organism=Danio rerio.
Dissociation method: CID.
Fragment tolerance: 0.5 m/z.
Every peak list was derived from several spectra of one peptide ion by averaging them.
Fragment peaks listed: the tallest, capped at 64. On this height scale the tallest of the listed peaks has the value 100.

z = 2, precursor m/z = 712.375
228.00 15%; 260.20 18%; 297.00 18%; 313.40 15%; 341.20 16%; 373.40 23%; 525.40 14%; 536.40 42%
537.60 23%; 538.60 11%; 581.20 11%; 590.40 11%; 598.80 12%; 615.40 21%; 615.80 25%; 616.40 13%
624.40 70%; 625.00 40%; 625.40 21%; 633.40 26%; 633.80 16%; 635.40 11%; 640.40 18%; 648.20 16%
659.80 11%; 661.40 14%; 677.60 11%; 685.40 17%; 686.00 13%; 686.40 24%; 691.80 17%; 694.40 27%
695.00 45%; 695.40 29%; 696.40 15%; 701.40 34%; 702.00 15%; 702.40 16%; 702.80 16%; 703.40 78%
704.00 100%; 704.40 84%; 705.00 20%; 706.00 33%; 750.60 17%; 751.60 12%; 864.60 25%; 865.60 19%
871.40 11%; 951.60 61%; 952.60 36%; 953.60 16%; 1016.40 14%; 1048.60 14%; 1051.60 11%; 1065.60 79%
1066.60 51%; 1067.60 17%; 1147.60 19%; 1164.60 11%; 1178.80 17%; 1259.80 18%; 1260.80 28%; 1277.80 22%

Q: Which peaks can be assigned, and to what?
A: y2 = 260.20, y3 = 373.40, y4 = 536.40, y5 = 635.40, y6 = 750.60, y7 = 864.60, y8 = 951.60, y9 = 1065.60, y10 = 1178.80, y11^2 = 633.40, b10 = 1051.60, b11 = 1164.60, b12 = 1277.80, y9-NH3 = 1048.60, b4-H2O = 341.20, b9-NH3 = 871.40, b11-NH3 = 1147.60, b12-H2O = 1259.80, precursor-H2O^2 = 703.40, y8 M+1 = 952.60, y9 M+1 = 1066.60

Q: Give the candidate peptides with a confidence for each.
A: ASSLNSNDVYLLK
Certainty: 0.99